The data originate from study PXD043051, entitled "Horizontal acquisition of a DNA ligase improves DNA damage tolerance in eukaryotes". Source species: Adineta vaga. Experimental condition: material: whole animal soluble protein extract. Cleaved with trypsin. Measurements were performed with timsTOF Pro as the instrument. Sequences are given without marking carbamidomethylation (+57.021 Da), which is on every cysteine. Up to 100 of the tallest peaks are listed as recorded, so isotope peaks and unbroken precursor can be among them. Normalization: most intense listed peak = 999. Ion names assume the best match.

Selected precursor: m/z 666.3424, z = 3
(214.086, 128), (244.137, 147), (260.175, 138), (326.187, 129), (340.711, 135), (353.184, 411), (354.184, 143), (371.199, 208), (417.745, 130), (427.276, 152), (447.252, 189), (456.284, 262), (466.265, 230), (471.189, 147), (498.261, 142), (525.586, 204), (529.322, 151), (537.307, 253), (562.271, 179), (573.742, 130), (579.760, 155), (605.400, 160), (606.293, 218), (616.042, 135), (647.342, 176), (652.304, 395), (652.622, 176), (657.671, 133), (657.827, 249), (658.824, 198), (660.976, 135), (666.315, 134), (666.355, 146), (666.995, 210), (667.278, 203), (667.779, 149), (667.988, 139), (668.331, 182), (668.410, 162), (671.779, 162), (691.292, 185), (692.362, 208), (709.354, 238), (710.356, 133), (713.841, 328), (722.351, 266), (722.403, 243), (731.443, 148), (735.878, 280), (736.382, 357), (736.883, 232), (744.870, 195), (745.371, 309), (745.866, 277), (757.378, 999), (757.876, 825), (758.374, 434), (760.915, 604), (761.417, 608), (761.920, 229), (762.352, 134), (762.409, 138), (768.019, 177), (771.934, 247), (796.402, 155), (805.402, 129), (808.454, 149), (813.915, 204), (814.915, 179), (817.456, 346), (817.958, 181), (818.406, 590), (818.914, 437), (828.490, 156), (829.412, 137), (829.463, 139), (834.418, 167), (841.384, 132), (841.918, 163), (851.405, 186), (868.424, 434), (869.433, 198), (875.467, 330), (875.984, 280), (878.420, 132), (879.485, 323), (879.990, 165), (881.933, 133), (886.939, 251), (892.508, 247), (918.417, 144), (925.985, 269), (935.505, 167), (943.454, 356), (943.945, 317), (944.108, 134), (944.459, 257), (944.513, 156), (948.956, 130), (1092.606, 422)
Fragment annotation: 868.42 -> y7, 657.83 -> y11++, 757.38 -> y13++ +AQ, 813.92 -> y14++ +I, 371.20 -> b3 +EQL, 736.38 -> y6-H2O, 851.41 -> y7-NH3, 805.40 -> y14-NH3++, 925.99 -> y16-NH3++, 353.18 -> b3-H2O, 466.27 -> b4-H2O, 537.31 -> b5-H2O, 354.18 -> b3-H2O 13C, 757.88 -> y13++ 13C, 758.37 -> y13++ 13C2, 869.43 -> y7 13C
Top hit: EQLIAQFDALNAELEHR
Confidence: medium
Runners-up: EQLLAQFDALNAELEHR, very low
These differ only by I and L, which have the same mass.
Measured neutral mass: 1996.005 Da